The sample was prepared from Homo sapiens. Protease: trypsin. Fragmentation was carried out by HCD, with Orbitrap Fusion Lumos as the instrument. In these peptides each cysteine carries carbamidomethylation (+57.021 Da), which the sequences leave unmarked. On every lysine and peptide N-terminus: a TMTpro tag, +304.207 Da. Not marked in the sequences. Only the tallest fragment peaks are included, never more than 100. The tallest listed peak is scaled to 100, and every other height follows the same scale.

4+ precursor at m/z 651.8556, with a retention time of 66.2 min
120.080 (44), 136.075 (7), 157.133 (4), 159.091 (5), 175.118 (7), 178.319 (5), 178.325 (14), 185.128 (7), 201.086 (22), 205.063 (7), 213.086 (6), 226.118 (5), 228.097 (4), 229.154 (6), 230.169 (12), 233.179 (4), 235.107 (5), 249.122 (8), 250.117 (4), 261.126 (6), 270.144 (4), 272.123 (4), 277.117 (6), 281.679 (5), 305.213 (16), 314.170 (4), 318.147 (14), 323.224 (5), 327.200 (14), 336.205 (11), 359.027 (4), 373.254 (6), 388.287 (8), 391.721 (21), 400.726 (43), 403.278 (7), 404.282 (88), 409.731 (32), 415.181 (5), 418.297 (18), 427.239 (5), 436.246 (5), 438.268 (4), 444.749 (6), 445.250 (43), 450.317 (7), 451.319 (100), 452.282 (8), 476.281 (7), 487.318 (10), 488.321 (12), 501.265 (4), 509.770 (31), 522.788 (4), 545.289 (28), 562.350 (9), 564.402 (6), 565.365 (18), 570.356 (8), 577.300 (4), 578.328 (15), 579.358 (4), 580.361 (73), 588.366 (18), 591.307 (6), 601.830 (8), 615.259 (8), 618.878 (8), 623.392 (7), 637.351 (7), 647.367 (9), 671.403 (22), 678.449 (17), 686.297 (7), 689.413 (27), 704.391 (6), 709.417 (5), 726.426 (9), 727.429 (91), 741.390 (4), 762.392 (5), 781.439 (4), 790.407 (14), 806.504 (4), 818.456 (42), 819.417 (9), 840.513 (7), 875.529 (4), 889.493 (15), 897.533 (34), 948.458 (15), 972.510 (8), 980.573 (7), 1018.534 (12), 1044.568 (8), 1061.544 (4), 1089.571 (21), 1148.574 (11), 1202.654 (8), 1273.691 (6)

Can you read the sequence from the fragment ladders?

The precursor appears at m/z 651.8556 with charge 4+; its neutral mass is 2603.393 Da.

The y series is read from the C-terminus and starts from water plus a proton (19.018):
y1 451.319: +432.301 = K(+304.21)
y2 580.361: +129.042 = E
y3 727.429: +147.068 = F
y4 840.513: +113.084 = L/I
y5 897.533: +57.020 = G
y6 1044.568: +147.035 = M(+15.99)
Delta (MH+ - last y): 1559.83 = residues not identified by this step

b ladder, read from the N-terminal end, beginning with a proton (1.007):
b1 404.282: +403.275 = V with the terminal +304.21
b3 588.366: +184.084 = a gap that fits P + S (order open)
b4 689.413: +101.047 = T
b5 818.456: +129.043 = E
b6 889.493: +71.037 = A
b7 1018.534: +129.041 = E
b8 1089.571: +71.037 = A
b9 1202.654: +113.083 = L/I
b10 1273.691: +71.037 = A

Between the cleavages of b 1273.691 and y 1044.568, by the precursor mass: 287.15 = a gap that fits M + R (order open)

Putting the steps together: V{184.084}TEAEALA{287.15}M(+15.99)GLFEK. This is not a full sequence. Any L could be I.

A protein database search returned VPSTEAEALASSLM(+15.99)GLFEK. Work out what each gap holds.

184.084 Da is PS, whose residues add up to 184.085.
287.15 Da is SSL, whose residues add up to 287.148.
Whole peptide: calculated 2603.401 Da, measured 2603.393.

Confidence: very high
Fragment assignments:
120.080 imm F
157.133 int(AL-CO)
185.128 int(AL)
201.086 int(EA)
205.063 int(M(+15.99)G)
249.122 int(FE-CO)
261.126 int(LM(+15.99))
272.123 int(AEA)
277.117 int(FE)
281.679 y2-H2O++
305.213 whole tag
314.170 int(EAL)
318.147 int(LM(+15.99)G)
404.282 b1
415.181 int(PSTE)
451.319 y1
522.788 y6++
562.350 y2-H2O
570.356 b3-H2O
580.361 y2
588.366 b3
615.259 int(PSTEAE)
671.403 b4-H2O
689.413 b4
709.417 y3-H2O
727.429 y3
818.456 b5
840.513 y4
889.493 b6
897.533 y5
980.573 y6-CH4SO
1018.534 b7
1044.568 y6
1089.571 b8
1202.654 b9
1273.691 b10